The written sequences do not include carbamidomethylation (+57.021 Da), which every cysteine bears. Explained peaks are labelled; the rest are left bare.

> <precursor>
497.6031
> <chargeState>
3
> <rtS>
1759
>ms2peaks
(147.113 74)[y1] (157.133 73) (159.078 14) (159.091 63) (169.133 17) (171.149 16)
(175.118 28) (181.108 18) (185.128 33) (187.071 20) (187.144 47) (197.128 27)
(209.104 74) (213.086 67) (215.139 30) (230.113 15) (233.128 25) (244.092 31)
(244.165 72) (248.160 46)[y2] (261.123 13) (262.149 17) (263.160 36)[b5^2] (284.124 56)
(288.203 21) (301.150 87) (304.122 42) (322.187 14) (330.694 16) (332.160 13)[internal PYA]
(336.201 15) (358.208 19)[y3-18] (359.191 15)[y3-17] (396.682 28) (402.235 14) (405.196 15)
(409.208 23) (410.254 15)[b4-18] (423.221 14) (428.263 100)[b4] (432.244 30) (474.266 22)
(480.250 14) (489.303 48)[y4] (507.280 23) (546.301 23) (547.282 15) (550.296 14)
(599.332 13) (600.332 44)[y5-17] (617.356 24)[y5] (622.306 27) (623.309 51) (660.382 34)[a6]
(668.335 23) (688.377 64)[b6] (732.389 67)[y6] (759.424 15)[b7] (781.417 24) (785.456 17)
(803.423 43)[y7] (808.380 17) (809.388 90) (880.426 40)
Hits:
1) GRLTPYADQLQTK (almost certain, 99%)
Chemical formula: C65H107N19O21
Calculated monoisotopic mass: 1489.7889 Da
Measured neutral mass: 1489.787 Da
Stretches of unproven order: G1-T4, L10-Q11

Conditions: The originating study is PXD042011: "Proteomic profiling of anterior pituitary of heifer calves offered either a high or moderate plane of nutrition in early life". Sample source (organism): Bos taurus. The protease here was trypsin. The fragmentation method was HCD, and the measurements were made on Q Exactive HF.